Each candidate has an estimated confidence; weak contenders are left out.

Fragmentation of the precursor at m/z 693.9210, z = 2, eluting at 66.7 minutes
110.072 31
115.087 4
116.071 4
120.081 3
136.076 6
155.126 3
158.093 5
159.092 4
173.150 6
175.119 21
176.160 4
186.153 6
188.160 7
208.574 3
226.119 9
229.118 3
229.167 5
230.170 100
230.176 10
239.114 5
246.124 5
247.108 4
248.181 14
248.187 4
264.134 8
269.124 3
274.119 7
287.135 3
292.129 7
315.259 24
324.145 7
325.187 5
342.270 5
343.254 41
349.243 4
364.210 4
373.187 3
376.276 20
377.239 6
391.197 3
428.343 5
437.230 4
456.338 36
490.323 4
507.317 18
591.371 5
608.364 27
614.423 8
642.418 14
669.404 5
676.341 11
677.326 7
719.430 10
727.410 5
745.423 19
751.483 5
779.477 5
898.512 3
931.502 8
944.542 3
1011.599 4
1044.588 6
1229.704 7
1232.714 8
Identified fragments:
y1: 376.276
y2: 507.317
y3: 608.364
y4: 745.423
y5: 931.502
y6: 1044.588
b1: 343.254
b2: 456.338
b3: 642.418
b4: 779.477
y4-18: 727.410
y4-18^2+: 364.210
a1: 315.259
a2: 428.343
a3: 614.423
a4: 751.483
int. HT: 239.114
int. WH: 324.145
int. LWH: 437.230
Imm-H: 110.072
Imm-W: 159.092
intact tag: 230.170
Possible peptides:
- [TMT6plex]-ILWHTMK[TMT6plex] (99%)
Mods: a TMT 6/10/11-plex tag on the N-terminus and a TMT 6/10/11-plex tag on K7; Formula: C60[13C]8H109N13[15N]2O13S; Bonds covered: 6 of 6; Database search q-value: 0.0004; Protein: E3 SUMO-protein ligase RanBP2 (RANBP2, P49792); Protein positions: 2960-2966; Observed mass: 1385.827 Da

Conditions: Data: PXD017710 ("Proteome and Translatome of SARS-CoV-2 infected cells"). Species: Homo sapiens. Digestion protease: trypsin. Fragmentation by HCD; spectra measured on Q Exactive HF.